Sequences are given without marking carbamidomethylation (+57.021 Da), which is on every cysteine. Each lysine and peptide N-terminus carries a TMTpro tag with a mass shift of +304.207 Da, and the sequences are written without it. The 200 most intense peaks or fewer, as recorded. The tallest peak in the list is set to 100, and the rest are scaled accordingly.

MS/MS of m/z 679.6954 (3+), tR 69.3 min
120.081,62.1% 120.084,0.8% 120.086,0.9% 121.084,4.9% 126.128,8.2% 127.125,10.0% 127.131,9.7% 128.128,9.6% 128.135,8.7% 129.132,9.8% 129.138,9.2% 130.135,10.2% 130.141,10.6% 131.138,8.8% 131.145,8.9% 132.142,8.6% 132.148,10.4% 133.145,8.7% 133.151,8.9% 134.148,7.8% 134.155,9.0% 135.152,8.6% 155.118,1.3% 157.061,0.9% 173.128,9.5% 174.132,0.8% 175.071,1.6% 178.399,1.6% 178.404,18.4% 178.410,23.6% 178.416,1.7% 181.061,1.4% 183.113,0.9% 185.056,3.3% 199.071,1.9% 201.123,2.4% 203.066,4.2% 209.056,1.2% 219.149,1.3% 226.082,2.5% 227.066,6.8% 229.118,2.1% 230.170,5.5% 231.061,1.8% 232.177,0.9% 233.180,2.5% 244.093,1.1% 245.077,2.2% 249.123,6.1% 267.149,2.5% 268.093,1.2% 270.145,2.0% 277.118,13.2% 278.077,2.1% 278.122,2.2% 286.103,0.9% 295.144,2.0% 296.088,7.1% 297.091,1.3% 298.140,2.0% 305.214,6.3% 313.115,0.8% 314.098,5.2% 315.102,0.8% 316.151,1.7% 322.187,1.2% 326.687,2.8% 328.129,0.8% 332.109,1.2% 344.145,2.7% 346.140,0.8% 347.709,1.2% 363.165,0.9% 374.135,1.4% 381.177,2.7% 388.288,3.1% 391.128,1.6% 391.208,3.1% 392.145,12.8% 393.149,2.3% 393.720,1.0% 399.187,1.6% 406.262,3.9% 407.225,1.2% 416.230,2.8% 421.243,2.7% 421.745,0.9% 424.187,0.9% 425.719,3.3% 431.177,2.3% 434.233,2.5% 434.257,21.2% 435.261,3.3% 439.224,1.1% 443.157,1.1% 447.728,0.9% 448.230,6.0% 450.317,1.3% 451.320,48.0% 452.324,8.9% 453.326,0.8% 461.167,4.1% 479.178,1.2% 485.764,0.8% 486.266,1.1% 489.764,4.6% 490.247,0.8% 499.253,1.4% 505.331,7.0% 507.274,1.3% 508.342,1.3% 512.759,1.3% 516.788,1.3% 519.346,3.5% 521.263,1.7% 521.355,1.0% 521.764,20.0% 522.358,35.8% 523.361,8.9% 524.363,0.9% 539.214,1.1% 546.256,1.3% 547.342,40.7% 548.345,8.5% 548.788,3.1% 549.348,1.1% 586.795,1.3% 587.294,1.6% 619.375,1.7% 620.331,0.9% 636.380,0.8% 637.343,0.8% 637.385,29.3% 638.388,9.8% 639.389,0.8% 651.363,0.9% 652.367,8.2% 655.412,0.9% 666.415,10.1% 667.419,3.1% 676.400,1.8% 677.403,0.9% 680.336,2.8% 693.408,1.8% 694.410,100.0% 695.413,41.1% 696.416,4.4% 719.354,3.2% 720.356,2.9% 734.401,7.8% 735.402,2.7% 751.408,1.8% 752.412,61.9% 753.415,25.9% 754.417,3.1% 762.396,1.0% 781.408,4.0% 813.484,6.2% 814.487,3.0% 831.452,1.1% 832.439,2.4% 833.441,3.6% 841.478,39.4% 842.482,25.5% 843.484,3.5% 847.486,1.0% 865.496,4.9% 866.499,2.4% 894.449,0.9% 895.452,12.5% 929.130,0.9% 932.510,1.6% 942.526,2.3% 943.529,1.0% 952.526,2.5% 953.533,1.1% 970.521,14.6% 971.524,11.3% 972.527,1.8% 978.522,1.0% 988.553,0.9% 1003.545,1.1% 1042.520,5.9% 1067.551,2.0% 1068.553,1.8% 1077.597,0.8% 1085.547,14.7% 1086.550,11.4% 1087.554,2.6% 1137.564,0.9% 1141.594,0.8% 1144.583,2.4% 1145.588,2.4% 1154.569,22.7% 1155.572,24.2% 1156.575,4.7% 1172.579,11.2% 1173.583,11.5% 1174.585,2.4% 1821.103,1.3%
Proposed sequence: ELFFEDSIDDAK (very strong)
Mods: only the fixed ones; Elemental formula: C80[13C]14H143N15[15N]4O30; Monoisotopic mass: 2036.0599 Da; Share of listed intensity explained: 82%; Bonds covered: 11 of 11; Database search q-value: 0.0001; Protein: CCR4-NOT transcription complex subunit 8 (CNOT8, Q9UFF9); Organism: Homo sapiens; Order not shown by the fragments: none
Marked peaks: 120.081 = Imm-F; 121.084 = Imm-F M+1; 126.128 = reporter ion; 127.125 = reporter ion; 127.131 = reporter ion; 128.128 = reporter ion; 128.135 = reporter ion; 129.132 = reporter ion; 129.138 = reporter ion; 130.135 = reporter ion; 130.141 = reporter ion; 131.138 = reporter ion; 131.145 = reporter ion; 132.142 = reporter ion; 132.148 = reporter ion; 133.145 = reporter ion; 133.151 = reporter ion; 134.148 = reporter ion; 134.155 = reporter ion; 135.152 = reporter ion; 173.128 = int. SI-CO; 174.132 = int. SI-CO M+1; 175.071 = int. DS-CO; 183.113 = int. SI-H2O; 185.056 = int. DS-H2O; 201.123 = int. SI; 203.066 = int. DS; 227.066 = int. ED-H2O; 229.118 = int. ID; 231.061 = int. DD; 245.077 = int. ED; 249.123 = int. FE-CO; 267.149 = int. FF-CO; 277.118 = int. FE; 278.122 = int. FE M+1; 295.144 = int. FF; 298.140 = int. DSI-H2O; 305.214 = whole tag; 314.098 = int. EDS-H2O; 315.102 = int. EDS-H2O M+1; 316.151 = int. DSI; 332.109 = int. EDS; 344.145 = int. IDD; 374.135 = int. FED-H2O; 392.145 = int. FED; 393.149 = int. FED M+1; 406.262 = a(1); 424.187 = int. FFE; 431.177 = int. DSID; 434.257 = b(1); 435.261 = b(1) M+1; 451.320 = y(1); 452.324 = y(1) M+1; 453.326 = y(1) M+2; 479.178 = int. FEDS; 505.331 = y(2)-NH3; 519.346 = a(2); 522.358 = y(2); 523.361 = y(2) M+1; 524.363 = y(2) M+2; 539.214 = int. FFED; 547.342 = b(2); 548.345 = b(2) M+1; 549.348 = b(2) M+2; 619.375 = y(3)-H2O; 637.385 = y(3); 638.388 = y(3) M+1; 639.389 = y(3) M+2; 666.415 = a(3); 667.419 = a(3) M+1; 676.400 = b(3)-H2O; 677.403 = b(3)-H2O M+1; 694.410 = b(3); 695.413 = b(3) M+1; 696.416 = b(3) M+2; 734.401 = y(4)-H2O; 735.402 = y(4)-H2O M+1; 752.412 = y(4); 753.415 = y(4) M+1; 754.417 = y(4) M+2; 813.484 = a(4); 814.487 = a(4) M+1; 841.478 = b(4); 842.482 = b(4) M+1; 843.484 = b(4) M+2; 847.486 = y(5)-H2O; 865.496 = y(5); 866.499 = y(5) M+1; 942.526 = a(5); 943.529 = a(5) M+1; 952.526 = y(6); 953.533 = y(6) M+1; 970.521 = b(5); 971.524 = b(5) M+1; 972.527 = b(5) M+2; 1067.551 = y(7); 1068.553 = y(7) M+1; 1085.547 = b(6); 1086.550 = b(6) M+1; 1087.554 = b(6) M+2; 1144.583 = a(7); 1145.588 = a(7) M+1; 1154.569 = b(7)-H2O; 1155.572 = b(7)-H2O M+1; 1156.575 = b(7)-H2O M+2; 1172.579 = b(7); 1173.583 = b(7) M+1; 1174.585 = b(7) M+2

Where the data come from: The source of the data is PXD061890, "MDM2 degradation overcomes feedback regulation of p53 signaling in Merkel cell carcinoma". Species: Homo sapiens. Digestion: trypsin. The fragmentation method was HCD, and the measurements were made on Orbitrap Fusion Lumos.